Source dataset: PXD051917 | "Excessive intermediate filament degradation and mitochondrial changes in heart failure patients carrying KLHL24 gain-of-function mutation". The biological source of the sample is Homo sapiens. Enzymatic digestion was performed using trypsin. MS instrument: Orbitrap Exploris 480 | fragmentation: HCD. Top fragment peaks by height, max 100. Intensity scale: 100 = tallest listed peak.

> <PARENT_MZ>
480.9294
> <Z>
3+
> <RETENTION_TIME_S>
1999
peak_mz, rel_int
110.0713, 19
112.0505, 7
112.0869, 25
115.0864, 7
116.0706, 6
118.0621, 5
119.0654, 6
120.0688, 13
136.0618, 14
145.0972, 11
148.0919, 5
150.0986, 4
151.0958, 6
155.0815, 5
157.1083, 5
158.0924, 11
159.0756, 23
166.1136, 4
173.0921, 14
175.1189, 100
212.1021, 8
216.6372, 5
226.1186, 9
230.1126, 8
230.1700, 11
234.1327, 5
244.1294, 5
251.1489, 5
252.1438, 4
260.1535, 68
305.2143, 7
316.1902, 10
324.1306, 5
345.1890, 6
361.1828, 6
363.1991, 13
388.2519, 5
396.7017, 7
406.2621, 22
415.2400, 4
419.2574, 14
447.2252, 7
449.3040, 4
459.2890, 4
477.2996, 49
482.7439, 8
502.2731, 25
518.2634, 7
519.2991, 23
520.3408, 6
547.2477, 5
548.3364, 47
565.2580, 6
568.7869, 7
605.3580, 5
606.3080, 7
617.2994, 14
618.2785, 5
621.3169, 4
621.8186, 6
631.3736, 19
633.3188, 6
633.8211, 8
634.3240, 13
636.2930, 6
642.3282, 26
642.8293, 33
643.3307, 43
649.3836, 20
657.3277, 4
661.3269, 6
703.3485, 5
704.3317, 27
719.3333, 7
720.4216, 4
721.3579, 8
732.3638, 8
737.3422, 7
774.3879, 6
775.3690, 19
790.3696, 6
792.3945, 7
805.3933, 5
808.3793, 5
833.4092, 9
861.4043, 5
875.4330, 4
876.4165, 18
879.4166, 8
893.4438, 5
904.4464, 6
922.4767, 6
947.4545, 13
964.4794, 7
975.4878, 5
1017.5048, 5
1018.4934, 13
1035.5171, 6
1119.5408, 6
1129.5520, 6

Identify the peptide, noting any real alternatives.
(+304.21)-TAATASDSTRR
Confidence: 99%

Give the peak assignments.
112.0869 immonium R-NH3, 145.0972 AT-CO internal, 155.0815 AT-H2O internal, 157.1083 y1-H2O, 158.0924 y1-NH3, 159.0756 AS internal, 166.1136 y2++, 173.0921 AT internal, 175.1189 y1, 216.6372 y3++, 226.1186 AAT-H2O internal, 244.1294 AAT internal, 251.1489 y4-H2O++, 260.1535 y4++, 305.2143 tag ion, 345.1890 STR internal, 361.1828 y6++, 396.7017 y7++, 406.2621 b1, 415.2400 y3-NH3, 447.2252 y8++, 449.3040 a2, 459.2890 b2-H2O, 477.2996 b2, 482.7439 y9++, 502.2731 y4-NH3, 518.2634 y10++, 519.2991 y4, 520.3408 a3, 548.3364 b3, 617.2994 y5-NH3, 631.3736 b4-H2O, 634.3240 y5, 649.3836 b4, 703.3485 y6-H2O, 704.3317 y6-NH3, 720.4216 b5, 721.3579 y6, 774.3879 y7-H2O, 775.3690 y7-NH3, 792.3945 y7, 875.4330 y8-H2O, 876.4165 y8-NH3, 893.4438 y8, 922.4767 b7, 947.4545 y9-NH3, 964.4794 y9, 1017.5048 y10-H2O, 1018.4934 y10-NH3, 1035.5171 y10

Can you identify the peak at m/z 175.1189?
m/z 175.1189 = y1; the last residue (R), charge 1+.